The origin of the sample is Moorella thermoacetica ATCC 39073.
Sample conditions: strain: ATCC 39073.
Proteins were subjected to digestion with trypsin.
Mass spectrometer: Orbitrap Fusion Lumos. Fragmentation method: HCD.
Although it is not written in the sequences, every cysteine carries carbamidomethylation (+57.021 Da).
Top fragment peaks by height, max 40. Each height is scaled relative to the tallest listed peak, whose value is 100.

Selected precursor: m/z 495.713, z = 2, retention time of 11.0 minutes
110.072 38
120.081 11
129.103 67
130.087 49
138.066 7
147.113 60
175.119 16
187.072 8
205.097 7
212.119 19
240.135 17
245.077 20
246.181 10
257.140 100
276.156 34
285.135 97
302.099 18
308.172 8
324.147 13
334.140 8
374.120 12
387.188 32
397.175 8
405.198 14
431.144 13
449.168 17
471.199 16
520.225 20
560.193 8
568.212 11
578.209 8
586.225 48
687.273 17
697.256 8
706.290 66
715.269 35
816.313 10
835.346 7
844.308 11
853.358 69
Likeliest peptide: HFGEDEEK
Assignment confidence: firm
PTMs: none | Chemical formula: C42H59N11O17 | Bond coverage: 6 of 7 | Neutral mass: 989.411 Da | Residues the ladder does not order: G3-E4
Matched peaks: 110.072 -> immonium H | 120.081 -> immonium F | 129.103 -> y1-H2O+ | 130.087 -> y1-NH3+ | 147.113 -> y1+ | 187.072 -> int. GE | 205.097 -> int. FG | 245.077 -> int. ED | 257.140 -> a2+ | 276.156 -> y2+ | 285.135 -> b2+ | 302.099 -> int. GED | 324.147 -> b3-H2O+ | 334.140 -> int. FGE | 374.120 -> int. EDE | 387.188 -> y3-H2O+ | 405.198 -> y3+ | 431.144 -> int. GEDE | 449.168 -> int. FGED | 471.199 -> b4+ | 520.225 -> y4+ | 568.212 -> b5-H2O+ | 586.225 -> b5+ | 687.273 -> a6+ | 697.256 -> b6-H2O+ | 706.290 -> y6+ | 715.269 -> b6+ | 816.313 -> a7+ | 835.346 -> y7-H2O+ | 844.308 -> b7+ | 853.358 -> y7+